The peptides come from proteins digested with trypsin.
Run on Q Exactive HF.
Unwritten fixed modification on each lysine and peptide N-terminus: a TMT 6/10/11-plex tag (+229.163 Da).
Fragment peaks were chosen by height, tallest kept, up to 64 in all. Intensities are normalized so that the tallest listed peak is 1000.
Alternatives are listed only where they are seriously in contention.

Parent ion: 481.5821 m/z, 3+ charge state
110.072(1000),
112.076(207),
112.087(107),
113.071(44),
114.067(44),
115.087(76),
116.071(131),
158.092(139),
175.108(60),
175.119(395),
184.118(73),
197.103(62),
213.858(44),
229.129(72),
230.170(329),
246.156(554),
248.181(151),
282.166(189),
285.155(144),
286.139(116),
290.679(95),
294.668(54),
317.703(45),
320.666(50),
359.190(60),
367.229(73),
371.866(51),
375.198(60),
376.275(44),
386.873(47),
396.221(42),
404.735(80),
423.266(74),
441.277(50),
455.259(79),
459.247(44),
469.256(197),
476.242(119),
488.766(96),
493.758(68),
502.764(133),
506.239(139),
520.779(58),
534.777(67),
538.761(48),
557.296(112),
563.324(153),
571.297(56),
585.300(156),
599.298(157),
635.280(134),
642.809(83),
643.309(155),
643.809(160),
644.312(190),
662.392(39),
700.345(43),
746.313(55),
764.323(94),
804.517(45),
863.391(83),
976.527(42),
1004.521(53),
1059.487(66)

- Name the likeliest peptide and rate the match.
  HGRVEEMEAR
P(correct): 99%

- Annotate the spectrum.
  y1 175.119
y2 246.156
y3 375.198
y4 506.239
y5 635.280
y6 764.323
y7 863.391
y9^2+ 538.761
b1 367.229
b1^2+ 184.118
b3^2+ 290.679
b5^2+ 404.735
b6^2+ 469.256
b7^2+ 534.777
b8^2+ 599.298
y1-NH3 158.092
y2-NH3 229.129
y6-H2O 746.313
y9-NH3 1059.487
b3-NH3 563.324
b3-NH3^2+ 282.166
b4-NH3 662.392
b5-NH3^2+ 396.221
Imm-H 110.072
Imm-R-NH3 112.087
cleaved tag 230.170